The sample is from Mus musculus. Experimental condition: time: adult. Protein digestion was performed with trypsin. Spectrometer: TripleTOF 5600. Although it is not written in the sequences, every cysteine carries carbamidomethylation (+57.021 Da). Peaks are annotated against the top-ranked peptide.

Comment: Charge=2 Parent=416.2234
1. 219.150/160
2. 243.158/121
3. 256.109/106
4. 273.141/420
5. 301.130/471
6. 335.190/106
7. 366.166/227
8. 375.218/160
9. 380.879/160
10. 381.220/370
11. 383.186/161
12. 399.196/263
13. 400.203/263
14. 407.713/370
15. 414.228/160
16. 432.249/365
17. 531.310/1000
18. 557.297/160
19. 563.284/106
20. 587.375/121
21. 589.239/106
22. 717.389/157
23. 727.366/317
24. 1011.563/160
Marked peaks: 335.190 [y3], 432.249 [y4], 531.310 [y5], 717.389 [y6], 301.130 [b2], 400.203 [b3], 414.228 [y4-H2O], 407.713 [p-NH3^2]
First choice: NWVPTSK
Match probability: 98%
Modifications: none | Theoretical neutral mass: 830.4287 Da | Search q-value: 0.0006 | Protein match: Homer protein homolog 1 (Homer1, Q9Z2Y3) | Precursor neutral mass: 830.432 Da | Order not shown by the fragments: T5-K7